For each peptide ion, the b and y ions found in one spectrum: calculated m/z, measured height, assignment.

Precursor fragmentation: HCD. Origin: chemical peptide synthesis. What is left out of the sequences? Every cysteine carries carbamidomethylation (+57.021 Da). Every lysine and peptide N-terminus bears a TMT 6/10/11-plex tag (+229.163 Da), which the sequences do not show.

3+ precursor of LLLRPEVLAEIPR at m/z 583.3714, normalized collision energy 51
175.119	78	y1
193.132	1	y3^2
272.172	60	y2
343.254	100	b1
363.265	8	b4^2
385.256	34	y3
411.792	3	b5^2
456.338	93	b2
476.313	46	b6^2
514.298	7	y4
525.847	15	b7^2
569.422	28	b3
582.389	16	b8^2
585.336	15	y5
617.908	7	b9^2
682.429	3	b10^2
698.420	12	y6
725.523	2	b4
797.488	12	y7
926.531	4	y8
951.619	4	b6
1023.583	14	y9
1050.687	5	b7
1234.808	1	b9

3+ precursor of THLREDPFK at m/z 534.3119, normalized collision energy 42
234.642	3	b2^2
291.184	2	b3^2
310.702	2	y3^2
331.218	8	b1
369.235	10	b4^2
376.276	38	y1
433.756	10	b5^2
468.277	21	b2
491.269	100	b6^2
510.787	1	y6^2
523.344	16	y2
581.361	5	b3
620.397	66	y3
635.859	3	y8^2
735.424	2	y4
981.531	2	b6

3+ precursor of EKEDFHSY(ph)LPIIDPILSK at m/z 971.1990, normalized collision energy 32
359.213	3	b1
376.276	17	y1
393.768	4	y5^2
463.308	16	y2
480.774	16	b4^2
554.308	4	b5^2
576.392	19	y3
612.892	8	y9^2
622.837	27	b6^2
666.353	28	b7^2
689.476	3	y4
786.529	96	y5
787.868	53	b8^2
844.410	100	b9^2
892.937	12	b10^2
901.556	30	y6
902.994	2	y13^2
949.479	29	b11^2
960.540	19	b4
976.528	3	y14^2
1006.021	11	b12^2
1014.640	19	y7
1063.534	47	b13^2
1107.609	4	b5
1127.724	4	y8
1168.603	2	b15^2
1224.776	47	y9
1244.668	3	b6
1337.861	4	y10